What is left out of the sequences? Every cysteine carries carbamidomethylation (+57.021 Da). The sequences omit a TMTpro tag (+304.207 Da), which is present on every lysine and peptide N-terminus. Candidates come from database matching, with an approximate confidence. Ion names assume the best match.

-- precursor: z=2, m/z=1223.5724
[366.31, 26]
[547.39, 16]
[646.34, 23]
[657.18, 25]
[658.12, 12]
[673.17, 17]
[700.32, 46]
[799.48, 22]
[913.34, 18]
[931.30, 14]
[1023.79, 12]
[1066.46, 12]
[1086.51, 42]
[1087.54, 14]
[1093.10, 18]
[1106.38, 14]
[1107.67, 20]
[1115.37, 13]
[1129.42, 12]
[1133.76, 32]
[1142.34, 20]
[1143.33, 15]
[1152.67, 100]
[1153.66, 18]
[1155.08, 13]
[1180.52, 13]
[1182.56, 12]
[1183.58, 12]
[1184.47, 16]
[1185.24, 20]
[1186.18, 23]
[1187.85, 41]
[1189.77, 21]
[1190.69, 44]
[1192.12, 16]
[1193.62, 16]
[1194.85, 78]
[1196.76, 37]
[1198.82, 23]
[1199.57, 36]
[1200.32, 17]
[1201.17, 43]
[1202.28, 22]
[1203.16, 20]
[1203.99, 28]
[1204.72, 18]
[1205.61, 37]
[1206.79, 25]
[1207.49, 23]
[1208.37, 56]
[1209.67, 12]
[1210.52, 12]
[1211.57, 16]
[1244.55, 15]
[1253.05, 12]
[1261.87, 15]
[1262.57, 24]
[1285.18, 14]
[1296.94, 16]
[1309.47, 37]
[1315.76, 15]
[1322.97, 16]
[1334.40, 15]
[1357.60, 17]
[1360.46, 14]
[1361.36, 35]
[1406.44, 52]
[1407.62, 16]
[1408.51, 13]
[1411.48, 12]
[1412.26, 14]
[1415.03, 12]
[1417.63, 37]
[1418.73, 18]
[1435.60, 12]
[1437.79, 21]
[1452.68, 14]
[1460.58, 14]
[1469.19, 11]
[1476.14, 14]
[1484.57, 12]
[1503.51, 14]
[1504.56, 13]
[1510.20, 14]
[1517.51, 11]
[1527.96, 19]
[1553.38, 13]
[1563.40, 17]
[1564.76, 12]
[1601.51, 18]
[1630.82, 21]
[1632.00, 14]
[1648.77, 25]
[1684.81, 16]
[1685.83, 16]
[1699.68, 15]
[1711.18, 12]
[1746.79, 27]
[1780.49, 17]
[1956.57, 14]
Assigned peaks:
700.32: y5
1086.51: y9
1417.63: y12
1746.79: b13
1648.77: b13-H3PO4
1262.57: b9-H3PO4
646.34: b3
799.48: y6
1418.73: y12 13C
547.39: b2
1184.47: y10-NH3
1699.68: y14
1360.46: b9
1087.54: y9 13C
Ranked matches:
- LEVTS(ph)DSEDASEVPEWLR | medium, 65%
- LEVT(ph)SDSEDASEVPEWLR | very low, 20%
The peaks do not settle the modification site.
Species: Mus musculus | Observed mass: 2445.130 Da

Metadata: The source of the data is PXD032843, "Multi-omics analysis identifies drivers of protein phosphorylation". Species sampled: Mus musculus. Sample conditions: strain: Collaborative Cross strains (mixed in multiplex); material: kidney; treatment: fasted 6 hours; extract: Fe-NTA phosphopeptide enrichment; multiplexed samples: male and female mice of 58 Collaborative Cross strains plus pooled reference. Digested with trypsin. Fragmentation | CID. MS2 resolution: low (0.5 m/z tolerance).